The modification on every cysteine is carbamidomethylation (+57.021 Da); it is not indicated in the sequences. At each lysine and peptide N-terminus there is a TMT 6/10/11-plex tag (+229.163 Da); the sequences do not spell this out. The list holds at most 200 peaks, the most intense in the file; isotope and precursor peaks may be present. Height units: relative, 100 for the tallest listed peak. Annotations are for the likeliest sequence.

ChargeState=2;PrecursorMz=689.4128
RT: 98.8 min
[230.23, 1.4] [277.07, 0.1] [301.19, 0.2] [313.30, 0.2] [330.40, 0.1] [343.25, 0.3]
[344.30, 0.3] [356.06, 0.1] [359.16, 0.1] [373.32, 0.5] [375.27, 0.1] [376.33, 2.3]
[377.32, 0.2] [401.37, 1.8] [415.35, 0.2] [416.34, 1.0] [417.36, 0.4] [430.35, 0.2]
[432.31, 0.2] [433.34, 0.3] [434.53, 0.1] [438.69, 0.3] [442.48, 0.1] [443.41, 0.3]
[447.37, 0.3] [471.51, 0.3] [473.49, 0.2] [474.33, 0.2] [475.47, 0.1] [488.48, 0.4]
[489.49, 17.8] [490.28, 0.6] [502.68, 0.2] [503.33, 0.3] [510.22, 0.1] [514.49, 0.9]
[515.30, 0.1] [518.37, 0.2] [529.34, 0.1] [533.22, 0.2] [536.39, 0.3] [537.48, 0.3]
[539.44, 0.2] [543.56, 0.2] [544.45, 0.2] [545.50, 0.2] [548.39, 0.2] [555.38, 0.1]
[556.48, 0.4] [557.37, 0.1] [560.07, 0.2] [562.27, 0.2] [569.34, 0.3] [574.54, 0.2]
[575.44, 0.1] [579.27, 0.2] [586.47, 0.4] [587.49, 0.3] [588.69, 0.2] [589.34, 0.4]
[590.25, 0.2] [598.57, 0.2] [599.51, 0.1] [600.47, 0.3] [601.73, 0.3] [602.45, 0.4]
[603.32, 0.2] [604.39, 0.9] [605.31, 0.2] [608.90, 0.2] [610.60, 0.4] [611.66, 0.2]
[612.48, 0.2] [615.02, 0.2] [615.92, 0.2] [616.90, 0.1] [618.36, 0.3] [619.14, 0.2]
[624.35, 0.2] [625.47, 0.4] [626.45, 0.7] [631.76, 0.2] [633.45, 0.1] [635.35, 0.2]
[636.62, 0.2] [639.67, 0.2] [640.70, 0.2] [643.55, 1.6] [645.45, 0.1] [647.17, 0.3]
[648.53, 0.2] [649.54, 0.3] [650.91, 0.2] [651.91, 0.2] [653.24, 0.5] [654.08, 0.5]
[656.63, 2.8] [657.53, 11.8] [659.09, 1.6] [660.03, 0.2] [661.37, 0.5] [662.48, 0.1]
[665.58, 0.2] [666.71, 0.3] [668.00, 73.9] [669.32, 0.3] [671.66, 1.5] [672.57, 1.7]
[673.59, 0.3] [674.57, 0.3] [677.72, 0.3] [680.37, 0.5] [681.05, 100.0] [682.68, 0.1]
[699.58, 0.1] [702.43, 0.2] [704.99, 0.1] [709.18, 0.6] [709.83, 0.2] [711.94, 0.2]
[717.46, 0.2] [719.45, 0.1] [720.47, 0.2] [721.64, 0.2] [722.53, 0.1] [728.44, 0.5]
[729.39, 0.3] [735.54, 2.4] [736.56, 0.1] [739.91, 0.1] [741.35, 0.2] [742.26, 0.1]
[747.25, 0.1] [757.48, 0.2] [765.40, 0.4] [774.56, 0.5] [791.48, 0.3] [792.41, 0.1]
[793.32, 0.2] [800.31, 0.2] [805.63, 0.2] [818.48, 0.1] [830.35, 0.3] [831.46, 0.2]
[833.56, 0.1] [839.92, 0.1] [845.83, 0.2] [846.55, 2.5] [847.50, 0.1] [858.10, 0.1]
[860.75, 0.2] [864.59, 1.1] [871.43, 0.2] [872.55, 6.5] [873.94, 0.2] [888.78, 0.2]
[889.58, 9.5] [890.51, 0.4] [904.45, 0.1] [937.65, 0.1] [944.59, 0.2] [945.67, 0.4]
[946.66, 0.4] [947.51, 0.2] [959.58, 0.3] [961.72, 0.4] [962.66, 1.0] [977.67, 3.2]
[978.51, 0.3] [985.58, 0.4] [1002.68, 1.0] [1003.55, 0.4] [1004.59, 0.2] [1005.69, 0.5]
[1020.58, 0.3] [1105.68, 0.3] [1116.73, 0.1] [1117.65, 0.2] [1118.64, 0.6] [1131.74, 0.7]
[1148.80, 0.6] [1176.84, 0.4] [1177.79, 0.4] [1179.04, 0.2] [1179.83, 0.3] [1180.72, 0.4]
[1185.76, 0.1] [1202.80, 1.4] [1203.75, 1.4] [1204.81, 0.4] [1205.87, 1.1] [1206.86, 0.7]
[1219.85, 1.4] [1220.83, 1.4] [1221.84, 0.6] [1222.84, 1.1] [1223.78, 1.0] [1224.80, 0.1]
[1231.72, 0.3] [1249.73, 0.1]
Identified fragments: 376.33 y1, 489.49 y2, 735.54 y4, 889.58 b6, 872.55 b6-NH3, 377.32 y1 isotope, 736.56 y4 isotope, 890.51 b6 isotope
Suggested sequence: SVINMDIK
Confidence in the match: fairly confident
Elemental formula: C55[13C]8H110N12[15N]2O17S | Calculated monoisotopic mass: 1376.8103 Da | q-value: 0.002 | Precursor neutral mass: 1376.811 Da | Residues the ladder does not order: S1-N4, M5-D6

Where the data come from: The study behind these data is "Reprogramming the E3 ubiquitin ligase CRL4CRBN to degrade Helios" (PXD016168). Source species: Homo sapiens. Sample details: run type: fraction series; strain: Jurkat; material: cells; health: T-cell acute lymphoblastic leukemia cell line; time: 4 hours; tmt channels: vehicle (DMSO) x3, ALV1 1 µM, ALV2 1 µM; fraction: 18. Protease for the digest: trypsin. Instrument: Orbitrap Fusion Lumos, CID. MS2 resolution: low (0.5 m/z tolerance).